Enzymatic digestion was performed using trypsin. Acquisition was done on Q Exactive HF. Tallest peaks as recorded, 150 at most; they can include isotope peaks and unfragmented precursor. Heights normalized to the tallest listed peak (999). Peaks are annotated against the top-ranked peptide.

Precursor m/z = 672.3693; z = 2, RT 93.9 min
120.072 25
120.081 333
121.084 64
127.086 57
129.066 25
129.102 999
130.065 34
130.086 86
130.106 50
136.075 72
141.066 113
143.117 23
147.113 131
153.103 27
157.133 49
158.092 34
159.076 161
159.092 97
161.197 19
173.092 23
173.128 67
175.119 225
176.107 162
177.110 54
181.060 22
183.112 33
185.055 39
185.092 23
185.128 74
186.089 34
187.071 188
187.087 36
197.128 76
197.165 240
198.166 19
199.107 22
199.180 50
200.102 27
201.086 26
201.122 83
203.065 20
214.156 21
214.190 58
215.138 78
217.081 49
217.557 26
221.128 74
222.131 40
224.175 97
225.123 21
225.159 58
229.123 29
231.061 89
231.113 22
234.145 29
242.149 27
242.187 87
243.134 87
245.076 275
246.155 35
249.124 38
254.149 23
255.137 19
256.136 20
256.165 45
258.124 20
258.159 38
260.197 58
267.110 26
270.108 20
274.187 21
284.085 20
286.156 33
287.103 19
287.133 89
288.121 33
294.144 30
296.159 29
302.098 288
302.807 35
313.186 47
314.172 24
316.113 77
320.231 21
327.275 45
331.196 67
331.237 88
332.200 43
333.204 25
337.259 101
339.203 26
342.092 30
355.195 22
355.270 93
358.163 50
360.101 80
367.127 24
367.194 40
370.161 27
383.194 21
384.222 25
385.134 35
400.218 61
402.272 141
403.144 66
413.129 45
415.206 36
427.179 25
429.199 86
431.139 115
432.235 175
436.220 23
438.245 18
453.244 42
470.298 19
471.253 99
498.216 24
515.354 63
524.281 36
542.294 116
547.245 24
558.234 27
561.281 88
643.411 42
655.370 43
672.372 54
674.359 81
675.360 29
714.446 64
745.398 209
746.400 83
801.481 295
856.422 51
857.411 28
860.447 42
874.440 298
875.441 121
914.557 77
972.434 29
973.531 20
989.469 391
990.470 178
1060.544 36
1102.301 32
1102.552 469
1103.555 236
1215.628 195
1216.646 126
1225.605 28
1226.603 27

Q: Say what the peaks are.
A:
y1-NH3 158.092
imm. W 159.092
y1 175.119
a2 214.190
b2-H2O 224.175
b2-NH3 225.159
b2 242.187
y2 246.155
EAI-H2O internal 296.159
EAI internal 314.172
DEA internal 316.113
a3 327.275
b3-H2O 337.259
b3 355.270
IDE internal 358.163
y3-NH3 415.206
IDEA internal 429.199
y3 432.235
b4 470.298
y4 561.281
p(2+) 672.372
y5 674.359
y5+i 675.360
y6 745.398
y6+i 746.400
y7-NH3 857.411
y7 874.440
y7+i 875.441
y8-NH3 972.434
y8 989.469
y8+i 990.470
y9 1102.552
y9+i 1103.555
y10 1215.628

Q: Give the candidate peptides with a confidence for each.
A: KLIDEAIEWAR
Match probability: 99%
Close rivals: nothing close
Likely also present: ADDEISAQLAALK/2 at m/z 672.85, with y1 147.113, b2 187.071, y2 260.197, b3 302.098, y4 402.272, b4 431.139, y5 515.354, y6 643.411, y7 714.446, y8 801.481